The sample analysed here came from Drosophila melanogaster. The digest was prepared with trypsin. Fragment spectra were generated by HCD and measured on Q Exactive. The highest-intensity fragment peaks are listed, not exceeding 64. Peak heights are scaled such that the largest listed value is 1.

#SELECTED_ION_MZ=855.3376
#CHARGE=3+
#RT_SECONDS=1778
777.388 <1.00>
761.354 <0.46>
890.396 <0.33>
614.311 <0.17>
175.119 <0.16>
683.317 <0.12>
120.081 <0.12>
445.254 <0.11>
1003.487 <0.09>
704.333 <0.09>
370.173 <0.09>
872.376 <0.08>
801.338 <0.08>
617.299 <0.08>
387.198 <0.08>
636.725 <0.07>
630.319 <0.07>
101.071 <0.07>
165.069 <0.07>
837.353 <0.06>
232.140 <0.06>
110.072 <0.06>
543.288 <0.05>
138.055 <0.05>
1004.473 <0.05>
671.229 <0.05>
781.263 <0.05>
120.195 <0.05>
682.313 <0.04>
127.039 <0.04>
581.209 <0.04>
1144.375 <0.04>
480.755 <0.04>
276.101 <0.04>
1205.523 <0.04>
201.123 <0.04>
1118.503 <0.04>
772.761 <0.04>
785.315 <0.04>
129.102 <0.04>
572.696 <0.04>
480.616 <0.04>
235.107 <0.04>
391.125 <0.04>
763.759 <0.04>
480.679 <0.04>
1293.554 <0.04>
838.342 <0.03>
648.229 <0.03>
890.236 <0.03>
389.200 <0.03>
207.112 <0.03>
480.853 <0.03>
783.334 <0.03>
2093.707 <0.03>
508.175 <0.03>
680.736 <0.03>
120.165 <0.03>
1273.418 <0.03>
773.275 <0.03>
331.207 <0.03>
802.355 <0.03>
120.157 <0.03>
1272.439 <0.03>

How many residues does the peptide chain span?
Peptide length = 23 residues.

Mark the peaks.
175.119 is y1 +R | 232.140 is y2 +G | 331.207 is y3 +V | 445.254 is y4 +N | 617.299 is y6 +GD | 704.333 is y7 +S | 761.354 is y8 +G | 890.396 is y9 +E | 1003.487 is y10 +I | 1118.503 is y11 +D | 1205.523 is y12 +S | 276.101 is b2 +M(ox)Q | 391.125 is b3 +D | 648.229 is b5 +QE | 508.175 is b8²⁺ +HDD | 1144.375 is b9 +E | 572.696 is b9²⁺ | 1272.439 is b10 +Q | 636.725 is b10²⁺ | 781.263 is b13²⁺ +SSD | 872.376 is y9-H2O | 671.229 is b11-H2O²⁺ | 772.761 is b13-NH3²⁺ | 101.071 is Imm-Q | 110.072 is Imm-H

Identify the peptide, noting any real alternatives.
M(ox)QDQEHDDEQSSDIEGSGDNVGR, 0.99

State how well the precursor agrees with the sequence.
Error in ppm: -3.6 (calculated m/z 855.3406).